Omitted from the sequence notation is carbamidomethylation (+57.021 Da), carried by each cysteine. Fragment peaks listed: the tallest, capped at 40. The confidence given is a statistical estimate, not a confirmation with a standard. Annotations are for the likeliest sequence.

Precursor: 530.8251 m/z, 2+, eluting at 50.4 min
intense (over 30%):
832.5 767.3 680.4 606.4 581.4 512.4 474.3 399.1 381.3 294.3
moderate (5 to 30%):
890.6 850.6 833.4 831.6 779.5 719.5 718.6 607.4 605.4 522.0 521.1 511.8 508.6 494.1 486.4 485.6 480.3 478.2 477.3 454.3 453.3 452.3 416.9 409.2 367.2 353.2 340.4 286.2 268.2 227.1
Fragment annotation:
y2 294.3
b4 381.3
y3 409.2
y8-H2O++ 416.9
a5 452.3
y9++ 474.3
y4 480.3
y5 581.4
y6 680.4
b8 767.3
y7 779.5
y8 850.6
ID: LPAVVTADLR[+6.0201] - 0.99
Modified residues: a heavy SILAC label on R10 | Mass error: -2.6 ppm | Intensity explained: 53% | Bonds covered: 8 of 9 | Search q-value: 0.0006 | Stretches of unproven order: L9-R10

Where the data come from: Sample origin: Mus musculus. Proteolysis was carried out with trypsin. The mass spectrometer used for acquisition was LTQ Orbitrap. Fragment m/z values are accurate only to about 0.5.